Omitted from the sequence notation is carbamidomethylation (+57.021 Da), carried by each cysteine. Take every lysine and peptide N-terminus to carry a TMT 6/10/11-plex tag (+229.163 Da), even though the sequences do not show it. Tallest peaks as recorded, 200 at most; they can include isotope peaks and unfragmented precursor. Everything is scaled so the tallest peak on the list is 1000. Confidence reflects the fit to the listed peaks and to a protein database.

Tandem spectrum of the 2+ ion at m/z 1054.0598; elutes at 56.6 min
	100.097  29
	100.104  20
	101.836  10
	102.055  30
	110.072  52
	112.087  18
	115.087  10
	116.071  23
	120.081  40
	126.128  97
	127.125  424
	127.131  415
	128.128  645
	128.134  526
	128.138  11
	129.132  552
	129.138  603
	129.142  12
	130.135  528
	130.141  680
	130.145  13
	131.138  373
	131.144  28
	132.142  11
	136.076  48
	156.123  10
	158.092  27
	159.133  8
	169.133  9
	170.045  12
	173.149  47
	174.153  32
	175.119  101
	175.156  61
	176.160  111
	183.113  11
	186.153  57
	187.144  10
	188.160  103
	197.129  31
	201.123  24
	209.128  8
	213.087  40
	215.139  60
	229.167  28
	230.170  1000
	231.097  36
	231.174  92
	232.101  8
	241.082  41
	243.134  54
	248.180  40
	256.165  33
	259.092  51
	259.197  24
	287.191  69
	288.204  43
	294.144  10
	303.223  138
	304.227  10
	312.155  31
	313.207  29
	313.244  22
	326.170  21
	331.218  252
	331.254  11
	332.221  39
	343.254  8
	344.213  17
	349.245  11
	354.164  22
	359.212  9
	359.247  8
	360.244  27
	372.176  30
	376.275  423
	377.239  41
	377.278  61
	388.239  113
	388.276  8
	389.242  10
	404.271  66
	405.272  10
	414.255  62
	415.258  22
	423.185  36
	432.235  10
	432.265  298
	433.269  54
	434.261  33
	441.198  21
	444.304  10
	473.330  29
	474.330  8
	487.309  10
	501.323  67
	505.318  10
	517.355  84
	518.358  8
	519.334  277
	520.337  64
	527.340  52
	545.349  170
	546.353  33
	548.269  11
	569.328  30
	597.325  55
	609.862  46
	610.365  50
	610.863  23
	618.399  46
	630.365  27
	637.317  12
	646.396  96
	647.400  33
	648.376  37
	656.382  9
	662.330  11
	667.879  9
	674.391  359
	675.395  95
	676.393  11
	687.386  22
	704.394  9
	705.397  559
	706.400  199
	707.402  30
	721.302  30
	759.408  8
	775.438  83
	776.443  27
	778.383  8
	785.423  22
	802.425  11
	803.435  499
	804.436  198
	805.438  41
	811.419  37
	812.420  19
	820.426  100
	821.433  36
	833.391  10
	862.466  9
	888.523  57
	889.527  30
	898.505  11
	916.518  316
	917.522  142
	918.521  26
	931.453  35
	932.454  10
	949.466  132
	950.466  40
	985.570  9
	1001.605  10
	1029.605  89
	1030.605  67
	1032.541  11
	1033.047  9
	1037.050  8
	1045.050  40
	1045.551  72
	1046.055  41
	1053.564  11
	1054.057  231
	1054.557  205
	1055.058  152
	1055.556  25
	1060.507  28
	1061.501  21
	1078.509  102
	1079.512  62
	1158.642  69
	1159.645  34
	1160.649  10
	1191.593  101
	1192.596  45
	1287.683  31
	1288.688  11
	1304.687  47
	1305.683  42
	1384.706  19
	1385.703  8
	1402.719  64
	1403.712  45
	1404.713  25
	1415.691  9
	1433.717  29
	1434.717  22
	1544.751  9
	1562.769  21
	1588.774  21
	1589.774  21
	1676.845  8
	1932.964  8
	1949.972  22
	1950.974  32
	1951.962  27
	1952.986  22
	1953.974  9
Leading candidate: TTLEELLEEDGEE[+14.0157]K (strong)
Chemical formula: C85[13C]8H153N17[15N]2O35; Calculated mass: 2106.0986 Da; Precursor mass error: +3.1 ppm; Matched intensity: 86%; Bond coverage: 13 of 13; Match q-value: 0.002; From protein: Titin (Ttn, A2ASS6); Location: 1267-1280; Species: Mus musculus; Neutral mass: 2106.105 Da
Marked peaks:
376.275,y1+
519.334,y2+
648.376,y3+
705.397,y4+
820.426,y5+
949.466,y6+
1078.509,y7+
1191.593,y8+
1304.687,y9+
1433.717,y10+
1562.769,y11+
331.218,b1+
432.265,b2+
545.349,b3+
674.391,b4+
803.435,b5+
916.518,b6+
1029.605,b7+
1158.642,b8+
1287.683,b9+
1402.719,b10+
1588.774,b12+
359.247,y1-NH3+
501.323,y2-H2O+
630.365,y3-H2O+
687.386,y4-H2O+
931.453,y6-H2O+
1060.507,y7-H2O+
1544.751,y11-H2O+
414.255,b2-H2O+
527.340,b3-H2O+
656.382,b4-H2O+
785.423,b5-H2O+
898.505,b6-H2O+
1384.706,b10-H2O+
303.223,a1+
404.271,a2+
517.355,a3+
646.396,a4+
775.438,a5+
888.523,a6+
1001.605,a7+
1045.050,parent-H2O++
1045.551,parent-NH3++
1054.057,parent++
187.144,TL-CO internal
197.129,TL-H2O internal
215.139,TL internal
231.097,EE-CO internal
241.082,EE-H2O internal
243.134,LE internal
259.092,EE internal
354.164,LEE-H2O internal
372.176,LEE internal
102.055,imm. E
230.170,tag ion
126.128,reporter ion
127.125,reporter ion
127.131,reporter ion
128.128,reporter ion
128.134,reporter ion
128.138,reporter ion
129.132,reporter ion
129.138,reporter ion
129.142,reporter ion
130.135,reporter ion
130.141,reporter ion
130.145,reporter ion
131.138,reporter ion
131.144,reporter ion
132.142,reporter ion M+1
231.174,tag ion M+1
232.101,EE-CO internal M+1
304.227,a1+ M+1
332.221,b1+ M+1
377.278,y1+ M+1
405.272,a2+ M+1
415.258,b2-H2O+ M+1
433.269,b2+ M+1
518.358,a3+ M+1
520.337,y2+ M+1
546.353,b3+ M+1
647.400,a4+ M+1
675.395,b4+ M+1
676.393,b4+ M+2
706.400,y4+ M+1
707.402,y4+ M+2
776.443,a5+ M+1
804.436,b5+ M+1
805.438,b5+ M+2
821.433,y5+ M+1
889.527,a6+ M+1
917.522,b6+ M+1
918.521,b6+ M+2
932.454,y6-H2O+ M+1
950.466,y6+ M+1
1030.605,b7+ M+1
1046.055,parent-NH3++ M+1
1054.557,parent++ M+1
1055.058,parent++ M+2
1055.556,parent++ M+3
1061.501,y7-H2O+ M+1
1079.512,y7+ M+1
1159.645,b8+ M+1
1160.649,b8+ M+2
1192.596,y8+ M+1
1288.688,b9+ M+1
1305.683,y9+ M+1
1385.703,b10-H2O+ M+1
1403.712,b10+ M+1
1404.713,b10+ M+2
1434.717,y10+ M+1
1589.774,b12+ M+1

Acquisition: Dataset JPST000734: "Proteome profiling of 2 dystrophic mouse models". Sampled organism(s): Mus musculus. Experimental condition: strain: C57BL/6 background; material: tibialis anterior muscle; health: mixed: healthy and Duchenne muscular dystrophy models; time: 16 weeks of age; multiplexed genotypes: wild type, mdx, mdx52 (3 mice each); fraction: IEF fraction 10. The protein sample was treated with trypsin for digestion. How were the spectra acquired? On Q Exactive, using HCD.